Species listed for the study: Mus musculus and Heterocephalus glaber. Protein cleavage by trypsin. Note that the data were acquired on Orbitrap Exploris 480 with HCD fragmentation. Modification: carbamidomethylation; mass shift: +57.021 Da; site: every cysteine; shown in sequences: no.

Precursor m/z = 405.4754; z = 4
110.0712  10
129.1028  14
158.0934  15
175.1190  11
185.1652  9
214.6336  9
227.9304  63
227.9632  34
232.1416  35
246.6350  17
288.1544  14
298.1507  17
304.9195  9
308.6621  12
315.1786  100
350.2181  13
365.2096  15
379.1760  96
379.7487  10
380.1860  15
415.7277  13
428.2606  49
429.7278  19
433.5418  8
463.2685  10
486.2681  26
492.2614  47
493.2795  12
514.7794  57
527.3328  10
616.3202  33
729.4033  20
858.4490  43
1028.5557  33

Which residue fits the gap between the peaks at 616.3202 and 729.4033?
The peaks are 113.0831 apart, matching leucine or isoleucine (L/I) with residue mass 113.0841.

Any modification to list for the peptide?
Yes, it has oxidation on M12.

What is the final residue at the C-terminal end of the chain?
The residue is arginine (R).

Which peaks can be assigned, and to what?
* 110.0712 = imm H
* 158.0934 = y1-NH3
* 175.1190 = y1
* 185.1652 = a2
* 214.6336 = y4-CH4SO²⁺
* 232.1416 = y2
* 246.6350 = y4²⁺
* 308.6621 = b5²⁺
* 315.1786 = y3-CH4SO
* 350.2181 = b3
* 365.2096 = b6²⁺
* 379.1760 = y3
* 428.2606 = y4-CH4SO
* 429.7278 = b7²⁺
* 486.2681 = b8²⁺
* 492.2614 = y4
* 493.2795 = y9-H2O²⁺
* 514.7794 = b9²⁺
* 527.3328 = y5-CH4SO
* 616.3202 = b5
* 729.4033 = b6
* 858.4490 = b7
* 1028.5557 = b9

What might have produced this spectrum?
VLHHELELGVIM(+15.99)GR, 0.99

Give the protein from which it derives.
Oxaloacetate tautomerase FAHD1, mitochondrial (Fahd1, G5BY62, Heterocephalus glaber), residues 64 to 77.